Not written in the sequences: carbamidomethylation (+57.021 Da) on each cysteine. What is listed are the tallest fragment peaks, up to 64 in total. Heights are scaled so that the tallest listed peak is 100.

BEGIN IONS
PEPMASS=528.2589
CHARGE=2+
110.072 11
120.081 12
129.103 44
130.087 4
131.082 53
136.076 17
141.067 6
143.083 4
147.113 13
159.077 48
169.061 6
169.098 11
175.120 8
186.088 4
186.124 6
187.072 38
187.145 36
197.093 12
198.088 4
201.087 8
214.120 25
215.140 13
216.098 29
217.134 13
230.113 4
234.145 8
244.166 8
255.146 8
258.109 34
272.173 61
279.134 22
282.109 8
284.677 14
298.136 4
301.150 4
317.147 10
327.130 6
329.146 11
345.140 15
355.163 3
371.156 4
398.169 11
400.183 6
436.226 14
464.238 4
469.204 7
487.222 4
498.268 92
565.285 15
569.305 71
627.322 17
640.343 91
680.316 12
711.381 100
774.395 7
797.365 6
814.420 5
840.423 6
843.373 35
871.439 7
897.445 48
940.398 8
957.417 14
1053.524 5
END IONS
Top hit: SAGEAAAPEPR 99%
Formula: C43H70N14O17; Calculated monoisotopic mass: 1054.5043 Da; Error: -1.0 ppm; Protein: Wolframin (Wfs1, P56695); Residues: 55-65; Protein's organism: Mus musculus; Observed mass: 1054.503 Da; Order not fixed by the main ion series: S1-A2, P8-E9
Interpreted peaks: 131.082 [a_2], 141.067 [b_2-H2O], 143.083 [internal-AA], 159.077 [b_2], 169.061 [internal-GE-H2O], 169.098 [internal-AP], 175.120 [y_1], 187.072 [internal-GE], 198.088 [b_3-H2O], 201.087 [internal-EA], 214.120 [internal-AAA], 216.098 [b_3], 255.146 [y_2-NH3], 258.109 [internal-AGE], 272.173 [y_2], 317.147 [a_4], 327.130 [b_4-H2O], 329.146 [internal-AGEA], 345.140 [b_4], 398.169 [b_5-H2O], 469.204 [b_6-H2O], 498.268 [y_4], 569.305 [y_5], 640.343 [y_6], 711.381 [y_7], 840.423 [y_8], 897.445 [y_9]

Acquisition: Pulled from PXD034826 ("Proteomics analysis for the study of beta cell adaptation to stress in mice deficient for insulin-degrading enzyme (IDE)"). Species of origin: Mus musculus. Recorded for this sample: strain: NOD; material: pancreatic islets. For digestion, trypsin was used. Data were collected on timsTOF. Fragments with a clear isotope pattern were recalculated as singly charged ions.